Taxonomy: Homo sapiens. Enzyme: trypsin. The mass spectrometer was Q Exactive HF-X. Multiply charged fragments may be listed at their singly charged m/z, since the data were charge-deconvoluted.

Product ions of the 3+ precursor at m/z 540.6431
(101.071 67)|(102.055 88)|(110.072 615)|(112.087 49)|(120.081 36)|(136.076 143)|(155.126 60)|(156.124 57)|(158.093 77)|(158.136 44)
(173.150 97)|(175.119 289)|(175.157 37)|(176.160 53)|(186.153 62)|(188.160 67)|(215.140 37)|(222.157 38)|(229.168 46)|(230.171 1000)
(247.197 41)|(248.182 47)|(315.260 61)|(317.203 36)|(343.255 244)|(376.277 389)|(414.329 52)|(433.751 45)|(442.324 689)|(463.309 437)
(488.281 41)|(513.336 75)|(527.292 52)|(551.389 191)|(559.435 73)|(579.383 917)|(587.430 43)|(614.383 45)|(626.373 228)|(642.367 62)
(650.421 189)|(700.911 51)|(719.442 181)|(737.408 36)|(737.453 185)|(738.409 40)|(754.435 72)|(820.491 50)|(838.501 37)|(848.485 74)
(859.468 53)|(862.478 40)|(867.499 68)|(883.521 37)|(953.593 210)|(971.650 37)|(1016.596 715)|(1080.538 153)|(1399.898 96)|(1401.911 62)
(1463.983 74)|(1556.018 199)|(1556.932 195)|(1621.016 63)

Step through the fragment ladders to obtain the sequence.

The neutral mass of the precursor (m/z 540.6431, 3+) is 1618.907 Da.

Here is the y series, read from the C-terminus and starting from water plus a proton (19.018):
y1 376.277: +357.259 = K(+229.16)
y2 463.309: +87.032 = S
y3 626.373: +163.064 = Y
y4 754.435: +128.062 = Q
Beyond the last y ion, up to the whole peptide (MH+): 865.48 = unidentified residues

b ladder from the N-terminus, baseline proton = 1.007:
b1 343.255: +342.248 = L/I with the terminal +229.16
b2 442.324: +99.069 = V
b3 579.383: +137.059 = H
b4 650.421: +71.038 = A
b5 737.453: +87.032 = S

The complement of y 754.435 lies 129.03 from b 737.453: E

The matching sequence is [TMT6plex]-LVHASEQYSK[TMT6plex], which has a calculated mass of 1618.908 Da. Telling L from I takes more than these masses.

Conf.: near certain
What each peak is: 101.071 = immonium Q | 102.055 = immonium E | 110.072 = immonium H | 136.076 = immonium Y | 230.171 = whole tag | 315.260 = a1+ | 343.255 = b1+ | 376.277 = y1+ | 414.329 = a2+ | 433.751 = b6++ | 442.324 = b2+ | 463.309 = y2+ | 551.389 = a3+ | 579.383 = b3+ | 626.373 = y3+ | 650.421 = b4+ | 719.442 = b5-H2O+ | 737.408 = y4-NH3+ | 737.453 = b5+ | 754.435 = y4+ | 848.485 = b6-H2O+